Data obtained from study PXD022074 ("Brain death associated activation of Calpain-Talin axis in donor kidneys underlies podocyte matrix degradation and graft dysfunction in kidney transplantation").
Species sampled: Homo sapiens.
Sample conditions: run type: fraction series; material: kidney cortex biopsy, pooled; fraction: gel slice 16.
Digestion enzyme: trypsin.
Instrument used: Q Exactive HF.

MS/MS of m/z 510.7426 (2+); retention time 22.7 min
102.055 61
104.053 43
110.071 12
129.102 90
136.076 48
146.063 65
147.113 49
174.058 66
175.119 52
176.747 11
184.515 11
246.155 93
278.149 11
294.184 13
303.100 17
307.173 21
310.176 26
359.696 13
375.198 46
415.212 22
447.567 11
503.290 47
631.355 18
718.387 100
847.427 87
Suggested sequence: (ac)-MESQKEAR
ID confidence: 0.99
Could also be: nothing close
PTMs: acetylation on the N-terminus
Formula: C40H69N13O16S
Precursor mass error: +0.1 ppm
Intensity explained: 73%
Taxon: Homo sapiens
Explained peaks:
102.055 61 immonium E
104.053 43 immonium M
110.071 12 n/a
129.102 90 n/a
136.076 48 n/a
146.063 65 a1
147.113 49 n/a
174.058 66 b1
175.119 52 y1
176.747 11 n/a
184.515 11 n/a
246.155 93 y2
278.149 11 n/a
294.184 13 n/a
303.100 17 b2
307.173 21 y5-H2O^2
310.176 26 n/a
359.696 13 y6^2
375.198 46 y3
415.212 22 y7-H2O^2
447.567 11 n/a
503.290 47 y4
631.355 18 y5
718.387 100 y6
847.427 87 y7